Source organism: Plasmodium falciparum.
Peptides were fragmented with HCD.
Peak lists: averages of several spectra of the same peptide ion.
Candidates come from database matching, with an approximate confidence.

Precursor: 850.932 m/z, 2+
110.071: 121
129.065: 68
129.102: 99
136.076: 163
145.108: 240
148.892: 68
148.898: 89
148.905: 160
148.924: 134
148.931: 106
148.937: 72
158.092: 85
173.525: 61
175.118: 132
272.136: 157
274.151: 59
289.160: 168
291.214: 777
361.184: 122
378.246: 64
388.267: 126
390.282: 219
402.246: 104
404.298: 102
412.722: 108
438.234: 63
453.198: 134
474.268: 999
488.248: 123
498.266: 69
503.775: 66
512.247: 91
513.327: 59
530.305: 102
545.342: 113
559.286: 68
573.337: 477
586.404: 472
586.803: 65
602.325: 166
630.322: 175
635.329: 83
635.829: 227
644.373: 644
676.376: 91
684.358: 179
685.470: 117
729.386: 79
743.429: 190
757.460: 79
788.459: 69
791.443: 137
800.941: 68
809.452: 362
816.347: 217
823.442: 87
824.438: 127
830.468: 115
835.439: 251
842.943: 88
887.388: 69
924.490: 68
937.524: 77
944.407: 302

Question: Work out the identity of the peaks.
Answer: 145.108: whole tag; 158.092: y1-NH3; 175.118: y1; 272.136: y2-NH3; 289.160: y2; 474.268: b3; 545.342: a4; 573.337: b4; 644.373: b5; 757.460: b6; 816.347: y7; 887.388: y8; 944.407: y9

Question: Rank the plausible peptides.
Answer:
- [+144.1021]-LTDVAIGAPGEEDNR, confident